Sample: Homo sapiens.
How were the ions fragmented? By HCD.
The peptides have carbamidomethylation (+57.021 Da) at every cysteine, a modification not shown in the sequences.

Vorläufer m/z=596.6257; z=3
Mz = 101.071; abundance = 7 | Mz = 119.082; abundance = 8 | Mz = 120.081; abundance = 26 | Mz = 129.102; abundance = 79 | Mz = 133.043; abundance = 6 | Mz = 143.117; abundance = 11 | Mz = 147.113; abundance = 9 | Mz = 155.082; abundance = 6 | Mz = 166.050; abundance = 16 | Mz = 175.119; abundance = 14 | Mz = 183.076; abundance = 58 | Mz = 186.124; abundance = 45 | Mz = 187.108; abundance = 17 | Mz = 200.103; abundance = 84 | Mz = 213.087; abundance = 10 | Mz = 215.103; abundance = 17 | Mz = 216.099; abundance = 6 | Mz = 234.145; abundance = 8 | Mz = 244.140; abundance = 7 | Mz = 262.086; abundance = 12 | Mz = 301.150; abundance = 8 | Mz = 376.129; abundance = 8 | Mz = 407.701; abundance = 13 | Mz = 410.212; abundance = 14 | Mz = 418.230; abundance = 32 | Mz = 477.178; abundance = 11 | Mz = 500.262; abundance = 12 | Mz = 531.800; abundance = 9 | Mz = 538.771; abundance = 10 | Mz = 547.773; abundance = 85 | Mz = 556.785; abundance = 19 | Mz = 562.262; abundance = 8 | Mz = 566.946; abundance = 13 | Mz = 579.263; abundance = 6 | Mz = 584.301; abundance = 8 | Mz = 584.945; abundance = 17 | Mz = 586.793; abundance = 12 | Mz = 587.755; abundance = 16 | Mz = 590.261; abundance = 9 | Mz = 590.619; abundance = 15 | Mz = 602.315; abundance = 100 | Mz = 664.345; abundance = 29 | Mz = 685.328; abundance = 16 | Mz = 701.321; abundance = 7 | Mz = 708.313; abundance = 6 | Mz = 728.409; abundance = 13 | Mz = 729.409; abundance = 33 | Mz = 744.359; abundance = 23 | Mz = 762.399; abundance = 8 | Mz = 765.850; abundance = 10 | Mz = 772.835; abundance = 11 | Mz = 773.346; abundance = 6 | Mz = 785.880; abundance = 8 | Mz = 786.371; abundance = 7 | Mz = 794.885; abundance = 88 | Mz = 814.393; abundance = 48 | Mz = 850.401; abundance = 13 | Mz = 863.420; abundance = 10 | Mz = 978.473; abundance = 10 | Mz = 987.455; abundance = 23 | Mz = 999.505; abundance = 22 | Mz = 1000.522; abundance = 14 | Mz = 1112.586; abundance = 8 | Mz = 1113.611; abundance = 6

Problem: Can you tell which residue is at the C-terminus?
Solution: Lysine (K).

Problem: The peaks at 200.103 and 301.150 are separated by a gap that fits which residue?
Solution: The spacing comes out at 101.047. That corresponds to threonine (T), residue mass 101.048.

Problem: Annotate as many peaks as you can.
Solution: 147.113 = y1 +K; 234.145 = y2 +S; 418.230 = y4 +PS; 602.315 = y6 +PS; 814.393 = y8 +PD; 407.701 = y8++; 999.505 = y10 +GK; 500.262 = y10++; 1112.586 = y11 +I; 664.345 = y13++ +SQ; 744.359 = y14++ +C; 794.885 = y15++ +T; 200.103 = b2 +AQ; 301.150 = b3 +T; 129.102 = y1-H2O; 584.301 = y6-H2O; 785.880 = y15-H2O++; 786.371 = y15-NH3++; 850.401 = y16-NH3++; 183.076 = b2-NH3; 590.619 = prec-H2O+++; 186.124 = internal GK; 213.087 = internal PD; 216.099 = internal SQ; 262.086 = internal TC; 376.129 = internal CSQ; 477.178 = internal QTCS; 101.071 = Q immonium; 133.043 = C(cam) immonium

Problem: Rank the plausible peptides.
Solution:
1. AQTCSQIGKPDPSPSSK (confident, 99%)

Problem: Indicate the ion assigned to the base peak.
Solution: m/z 602.315 corresponds to y6, i.e. the last 6 residues (PSPSSK), charge 1+.

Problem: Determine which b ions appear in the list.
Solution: b2 and b3.

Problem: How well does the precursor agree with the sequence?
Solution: +1.8 ppm, based on a calculated m/z of 596.6246.

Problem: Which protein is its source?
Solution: Zinc finger protein 503 (ZNF503, Q96F45), residues 117 to 133.